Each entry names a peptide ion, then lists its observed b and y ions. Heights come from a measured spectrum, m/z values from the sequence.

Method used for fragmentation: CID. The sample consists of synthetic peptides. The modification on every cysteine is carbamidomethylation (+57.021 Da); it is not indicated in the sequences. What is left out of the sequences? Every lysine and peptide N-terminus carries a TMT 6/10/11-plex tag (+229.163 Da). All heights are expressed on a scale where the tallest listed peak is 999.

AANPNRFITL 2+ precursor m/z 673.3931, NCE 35
233.15 105 y2
301.21 473 b1
372.24 263 b2
427.25 526 b6(2+)
430.75 26 y7(2+)
486.29 868 b3
487.77 158 y8(2+)
500.78 500 b7(2+)
523.29 79 y9(2+)
557.32 999 b8(2+)
583.34 53 b4
607.85 683 b9(2+)
649.40 53 y5
697.38 131 b5
763.45 26 y6
853.48 26 b6
860.50 579 y7
974.54 289 y8
1000.55 53 b7
1045.58 368 y9
1113.64 158 b8

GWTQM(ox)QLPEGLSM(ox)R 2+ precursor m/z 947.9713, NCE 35
579.29 333 y5
805.39 666 y7
1090.56 999 b7
1316.65 666 b9

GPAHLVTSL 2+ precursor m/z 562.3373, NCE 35
219.13 40 y2
296.67 460 b4(2+)
320.18 90 y3
353.22 999 b5(2+)
402.75 999 b6(2+)
419.25 30 y4
453.27 669 b7(2+)
455.28 100 b3
496.79 290 b8(2+)
532.33 50 y5
592.34 200 b4
669.39 20 y6
705.42 220 b5
804.49 280 b6
905.54 10 b7

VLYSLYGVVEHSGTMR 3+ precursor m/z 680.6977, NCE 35
306.16 30 y2
329.24 70 b1
344.66 190 y6(2+)
407.21 40 y3
409.18 50 y7(2+)
442.32 100 b2
458.72 210 y8(2+)
464.23 290 y4
508.25 140 y9(2+)
536.76 260 y10(2+)
551.26 639 y5
605.39 230 b3
618.30 230 y11(2+)
674.84 30 y12(2+)
688.32 619 y6
692.42 260 b4
718.35 40 y13(2+)
745.42 320 b11(2+)
788.93 260 b12(2+)
799.89 180 y14(2+)
805.50 839 b5
817.36 999 y7
856.43 100 y15(2+)
867.97 80 b14(2+)
916.43 869 y8
933.49 60 b15(2+)
968.57 250 b6
1015.50 90 y9
1025.59 789 b7
1072.52 270 y10
1124.66 300 b8
1223.72 120 b9
1235.58 50 y11
1352.77 150 b10

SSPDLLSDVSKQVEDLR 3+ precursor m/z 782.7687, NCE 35
288.20 373 y2
317.20 15 b1
403.23 30 y3
404.23 30 b2
602.35 15 y8(2+)
616.31 179 b4
651.88 358 y9(2+)
709.40 15 y10(2+)
729.40 45 b5
752.91 30 y11(2+)
794.45 30 b11(2+)
842.48 45 b6
858.48 45 b12(2+)
866.00 104 y13(2+)
908.02 60 b13(2+)
929.51 15 b7
972.54 134 b14(2+)
1015.55 119 y16(2+)
1030.05 999 b15(2+)
1044.54 179 b8
1086.59 75 b16(2+)
1143.61 15 b9

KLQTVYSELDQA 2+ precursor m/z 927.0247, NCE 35
587.43 30 b1
596.38 80 b6(2+)
639.89 60 b7(2+)
700.51 20 b2
704.42 290 b8(2+)
760.96 210 b9(2+)
818.47 999 b10(2+)
825.36 20 y7
828.57 60 b3
882.50 460 b11(2+)
1028.69 100 b5
1191.75 70 b6
1278.78 20 b7
1407.82 30 b8
1520.91 20 b9
1635.94 20 b10

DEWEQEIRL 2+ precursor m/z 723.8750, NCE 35
288.20 200 y2
345.20 220 b1
401.29 500 y3
474.24 240 b2
530.33 40 y4
658.39 999 y5
660.32 220 b3
787.43 60 y6
789.36 460 b4
917.42 220 b5
973.51 260 y7
1046.46 919 b6
1102.55 200 y8
1159.55 120 b7